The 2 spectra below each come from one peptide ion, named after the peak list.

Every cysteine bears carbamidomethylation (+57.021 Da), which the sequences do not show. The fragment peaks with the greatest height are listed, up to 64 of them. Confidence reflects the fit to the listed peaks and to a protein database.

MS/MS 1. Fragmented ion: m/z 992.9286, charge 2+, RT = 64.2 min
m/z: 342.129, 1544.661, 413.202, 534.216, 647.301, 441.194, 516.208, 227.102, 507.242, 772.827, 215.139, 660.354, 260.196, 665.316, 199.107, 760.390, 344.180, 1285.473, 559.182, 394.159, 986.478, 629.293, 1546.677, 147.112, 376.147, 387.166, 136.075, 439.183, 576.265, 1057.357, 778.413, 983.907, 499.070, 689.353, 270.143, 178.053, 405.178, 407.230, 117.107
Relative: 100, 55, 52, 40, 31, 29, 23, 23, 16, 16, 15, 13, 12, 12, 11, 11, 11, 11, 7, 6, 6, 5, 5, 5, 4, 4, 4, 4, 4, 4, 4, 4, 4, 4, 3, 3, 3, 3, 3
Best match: PEDVPGCEDYYGDLDLK
Certainty: 0.90
Precursor error: +0.9 ppm
Cleavages seen: 7 of 16
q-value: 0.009
Specificity: one end was not made by the enzyme
Stretches of unproven order: P1-E2, P5-D9, G12-D15
Interpreted peaks:
m/z 147.11: y1 +K
m/z 260.20: y2 +L
m/z 660.35: y6
m/z 986.48: y8 +YY
m/z 1544.66: y13
m/z 772.83: y13++
m/z 227.10: b2 +PE
m/z 342.13: b3 +D
m/z 441.19: b4 +V
m/z 199.11: a2
m/z 413.20: a4
m/z 559.18: int(PGCED)
m/z 136.08: imm. Y

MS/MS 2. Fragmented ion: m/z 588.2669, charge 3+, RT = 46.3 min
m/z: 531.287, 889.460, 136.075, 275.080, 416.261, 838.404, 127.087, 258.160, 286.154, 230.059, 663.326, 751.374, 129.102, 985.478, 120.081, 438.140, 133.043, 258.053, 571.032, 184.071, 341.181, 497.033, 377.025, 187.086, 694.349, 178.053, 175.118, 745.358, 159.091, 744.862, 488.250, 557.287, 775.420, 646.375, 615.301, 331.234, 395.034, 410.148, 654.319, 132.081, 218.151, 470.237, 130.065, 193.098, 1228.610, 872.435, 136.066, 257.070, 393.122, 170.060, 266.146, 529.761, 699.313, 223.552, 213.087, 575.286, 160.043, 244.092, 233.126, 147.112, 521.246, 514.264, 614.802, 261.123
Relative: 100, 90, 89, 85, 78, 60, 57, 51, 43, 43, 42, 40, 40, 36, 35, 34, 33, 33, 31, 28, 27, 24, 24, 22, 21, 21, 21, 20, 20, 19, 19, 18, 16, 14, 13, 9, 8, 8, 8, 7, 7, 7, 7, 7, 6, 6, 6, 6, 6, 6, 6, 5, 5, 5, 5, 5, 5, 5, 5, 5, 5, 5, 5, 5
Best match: CNYPDKFSGYDGAIR
Certainty: 0.99
Precursor error: +0.5 ppm
Cleavages seen: 11 of 14
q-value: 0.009
Specificity: one end was not made by the enzyme
Stretches of unproven order: C1-N2, G12-I14
Interpreted peaks:
m/z 175.12: y1 +R
m/z 416.26: y4 +GAI
m/z 531.29: y5 +D
m/z 266.15: y5++
m/z 694.35: y6 +Y
m/z 751.37: y7 +G
m/z 838.40: y8 +S
m/z 985.48: y9 +F
m/z 557.29: y10++ +K
m/z 614.80: y11++ +D
m/z 663.33: y12++ +P
m/z 744.86: y13++ +Y
m/z 275.08: b2 +CN
m/z 438.14: b3 +Y
m/z 514.26: y5-NH3
m/z 654.32: y12-H2O++
m/z 257.07: b2-H2O
m/z 258.05: b2-NH3
m/z 133.04: a1
m/z 410.15: a3
m/z 213.09: int(PD)
m/z 233.13: int(YP-CO)
m/z 244.09: int(DGA)
m/z 261.12: int(YP)
m/z 341.18: int(PDK)
m/z 488.25: int(PDKF)
m/z 575.29: int(PDKFS)
m/z 120.08: imm. F
m/z 136.08: imm. Y
m/z 745.36: y13++ M+1

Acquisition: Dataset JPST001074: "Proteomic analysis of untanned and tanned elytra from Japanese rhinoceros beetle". The study asks how the protein composition of the elytra of the Japanese rhinoceros beetle changes during development. Untanned and tanned elytra were compared by proteomics. Sample conditions: material: elytra; time: tanned elytra stage; method: TripleTOF 5600. Protein cleavage by trypsin.